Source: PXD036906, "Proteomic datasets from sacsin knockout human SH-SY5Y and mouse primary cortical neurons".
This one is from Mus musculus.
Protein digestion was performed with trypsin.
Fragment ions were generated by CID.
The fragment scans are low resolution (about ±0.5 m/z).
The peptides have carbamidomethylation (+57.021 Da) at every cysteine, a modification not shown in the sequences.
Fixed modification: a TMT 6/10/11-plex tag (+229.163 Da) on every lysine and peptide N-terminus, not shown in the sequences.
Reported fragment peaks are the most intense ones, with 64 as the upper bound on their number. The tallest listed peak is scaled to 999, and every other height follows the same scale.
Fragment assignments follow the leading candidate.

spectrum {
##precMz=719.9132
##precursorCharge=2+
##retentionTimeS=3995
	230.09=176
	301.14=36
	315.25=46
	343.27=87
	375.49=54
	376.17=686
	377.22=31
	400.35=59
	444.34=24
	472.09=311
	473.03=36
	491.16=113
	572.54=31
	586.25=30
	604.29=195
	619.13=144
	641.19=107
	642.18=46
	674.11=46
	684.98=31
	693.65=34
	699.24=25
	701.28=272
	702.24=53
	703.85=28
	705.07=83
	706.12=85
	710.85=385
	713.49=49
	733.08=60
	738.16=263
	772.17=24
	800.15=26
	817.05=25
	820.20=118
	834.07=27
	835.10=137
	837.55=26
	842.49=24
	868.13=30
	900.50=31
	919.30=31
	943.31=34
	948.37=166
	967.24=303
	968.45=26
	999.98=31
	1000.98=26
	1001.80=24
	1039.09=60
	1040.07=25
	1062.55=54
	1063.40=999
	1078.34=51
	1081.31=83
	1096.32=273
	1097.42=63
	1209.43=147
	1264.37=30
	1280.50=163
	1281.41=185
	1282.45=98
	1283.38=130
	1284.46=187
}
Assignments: 376.17 y1 +K | 491.16 y2 +D | 604.29 y3 +L | 820.20 y5 +SE | 967.24 y6 +F | 1096.32 y7 +E | 343.27 b1 +I | 472.09 b2 +E | 619.13 b3 +F | 706.12 b4 +S | 835.10 b5 +E | 948.37 b6 +L | 1063.40 b7 +D | 586.25 y3-18 | 1078.34 y7-18 | 315.25 a1 | 710.85 precursor-18^2 | 377.22 y1 13C | 1097.42 y7 13C
Best match: IEFSELDK [0.99]
Modifications: only the fixed ones
Calculated mass: 1437.8121 Da
Precursor mass error: -0.2 ppm
Bonds covered: 7 of 7
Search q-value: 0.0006
From protein: Phosphomannomutase 1 (Pmm1, O35621)
Residues: 151-158
Observed mass: 1437.812 Da
Order not fixed by the main ion series: none